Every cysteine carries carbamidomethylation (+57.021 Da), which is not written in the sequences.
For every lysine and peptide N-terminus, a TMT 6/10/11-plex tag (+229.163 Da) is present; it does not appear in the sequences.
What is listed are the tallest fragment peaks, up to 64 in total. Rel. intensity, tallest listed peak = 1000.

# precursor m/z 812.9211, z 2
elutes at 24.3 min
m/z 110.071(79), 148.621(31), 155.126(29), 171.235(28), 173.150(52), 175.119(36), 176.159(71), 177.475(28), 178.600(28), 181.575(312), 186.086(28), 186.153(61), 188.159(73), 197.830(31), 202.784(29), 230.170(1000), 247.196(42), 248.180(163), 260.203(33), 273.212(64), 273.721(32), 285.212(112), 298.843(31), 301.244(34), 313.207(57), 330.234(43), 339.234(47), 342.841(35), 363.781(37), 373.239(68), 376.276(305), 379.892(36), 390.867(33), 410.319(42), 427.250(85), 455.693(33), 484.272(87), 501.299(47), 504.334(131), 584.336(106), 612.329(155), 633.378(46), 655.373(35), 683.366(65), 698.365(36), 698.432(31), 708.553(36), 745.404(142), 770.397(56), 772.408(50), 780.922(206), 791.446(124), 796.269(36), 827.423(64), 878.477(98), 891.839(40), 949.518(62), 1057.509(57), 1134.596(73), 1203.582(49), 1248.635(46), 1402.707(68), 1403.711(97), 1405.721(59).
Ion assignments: {"cleaved tag": 230.170, "y1": 376.276, "b2-64": 427.250, "b3-64": 484.272, "y2": 504.334, "b4-64": 612.329, "y3": 633.378, "b5-64": 683.366, "b6-64": 770.397, "p-64^2": 780.922, "y5": 791.446, "b7-64": 827.423, "y6": 878.477, "y7": 949.518, "b9-64": 1057.509, "y9": 1134.596, "y10": 1248.635}
Proposed peptide: M(+15.99)NGQASGTEQK
Assignment confidence: 0.99
Next best: n/a
Modifications: oxidation on M1 | Calculated mass: 1623.8292 Da | Error: -1.0 ppm | Share of listed intensity explained: 50% | Cleavages seen: 8 of 10 | Source protein: Protein AF1q (Mllt11, P97783) | Position in protein: 49-59 | Precursor neutral mass: 1623.828 Da | Residues whose order the peaks leave open: G3-Q4, G7-T8

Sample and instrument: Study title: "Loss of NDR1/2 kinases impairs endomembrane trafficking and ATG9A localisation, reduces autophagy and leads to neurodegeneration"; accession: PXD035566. The sample comes from Mus musculus. Protein digestion was performed with trypsin. Setup: Orbitrap Eclipse, HCD.